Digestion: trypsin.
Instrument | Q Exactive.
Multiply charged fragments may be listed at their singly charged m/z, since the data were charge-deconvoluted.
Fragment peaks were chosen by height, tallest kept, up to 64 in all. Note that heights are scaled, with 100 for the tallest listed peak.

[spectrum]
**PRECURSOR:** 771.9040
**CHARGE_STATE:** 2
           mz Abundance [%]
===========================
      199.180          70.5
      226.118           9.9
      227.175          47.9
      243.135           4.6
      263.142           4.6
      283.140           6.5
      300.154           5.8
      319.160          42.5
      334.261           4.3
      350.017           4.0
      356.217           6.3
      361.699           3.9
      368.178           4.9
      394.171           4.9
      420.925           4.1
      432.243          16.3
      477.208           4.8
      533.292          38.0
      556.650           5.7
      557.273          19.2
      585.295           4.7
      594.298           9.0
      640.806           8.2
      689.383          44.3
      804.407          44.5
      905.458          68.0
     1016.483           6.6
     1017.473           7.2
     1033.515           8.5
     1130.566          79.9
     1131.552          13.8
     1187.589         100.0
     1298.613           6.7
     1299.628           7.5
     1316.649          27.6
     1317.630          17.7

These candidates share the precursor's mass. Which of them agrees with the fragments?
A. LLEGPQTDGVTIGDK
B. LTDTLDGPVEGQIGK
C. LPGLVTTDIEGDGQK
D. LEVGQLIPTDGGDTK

LLEGPQTDGVTIGDK, candidate A. How many b and y ions match? 12 for A, 0 for B, 0 for C and 1 for D.

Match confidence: 99%
Annotated peaks: 199.180 (a2) | 226.118 (internal PQ) | 227.175 (b2) | 243.135 (internal LE) | 283.140 (internal GPQ) | 300.154 (internal LEG) | 319.160 (y3) | 356.217 (b3) | 432.243 (y4) | 533.292 (y5) | 557.273 (y11-NH3^2) | 585.295 (y12-H2O^2) | 594.298 (y12^2) | 689.383 (y7) | 804.407 (y8) | 905.458 (y9) | 1016.483 (y10-NH3) | 1033.515 (y10) | 1130.566 (y11) | 1187.589 (y12) | 1298.613 (y13-H2O) | 1299.628 (y13-H2O isotope)